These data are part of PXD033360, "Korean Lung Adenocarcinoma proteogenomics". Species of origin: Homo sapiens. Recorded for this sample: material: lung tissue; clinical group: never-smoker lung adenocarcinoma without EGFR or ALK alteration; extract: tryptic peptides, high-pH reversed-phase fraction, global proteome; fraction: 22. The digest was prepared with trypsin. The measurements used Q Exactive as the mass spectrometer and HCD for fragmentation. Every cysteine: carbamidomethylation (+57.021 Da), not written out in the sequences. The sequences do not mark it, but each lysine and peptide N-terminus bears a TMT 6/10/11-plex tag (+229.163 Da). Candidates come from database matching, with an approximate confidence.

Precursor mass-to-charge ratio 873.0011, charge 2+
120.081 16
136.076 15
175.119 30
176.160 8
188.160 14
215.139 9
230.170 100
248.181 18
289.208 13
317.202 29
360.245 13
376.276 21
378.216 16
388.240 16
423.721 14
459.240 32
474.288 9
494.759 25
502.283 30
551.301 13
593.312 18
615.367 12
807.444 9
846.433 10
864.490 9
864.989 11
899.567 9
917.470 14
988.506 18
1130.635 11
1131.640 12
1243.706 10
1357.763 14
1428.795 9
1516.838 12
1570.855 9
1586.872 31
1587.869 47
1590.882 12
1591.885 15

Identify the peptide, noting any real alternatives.
- SANLCAAALAAILTR - almost certain, 99%

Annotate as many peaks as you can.
175.119 = y1, 899.567 = y9, 1130.635 = y11, 1357.763 = y13, 1428.795 = y14, 317.202 = b1, 388.240 = b2, 502.283 = b3, 615.367 = b4, 846.433 = b6, 917.470 = b7, 988.506 = b8, 289.208 = a1, 360.245 = a2, 474.288 = a3, 864.490 = parent-NH3++, 230.170 = cleaved tag, 864.989 = parent-NH3++ M+1, 1131.640 = y11 M+1

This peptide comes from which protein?
Hexokinase HKDC1 (HKDC1, Q2TB90), residues 382 to 396.

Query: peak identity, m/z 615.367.
The peak at m/z 615.367 is the ion b4, which here means the first 4 residues (SANL), charge 1+.

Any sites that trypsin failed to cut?
None.

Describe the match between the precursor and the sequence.
The expected m/z is 873.0007, making the error +0.5 ppm.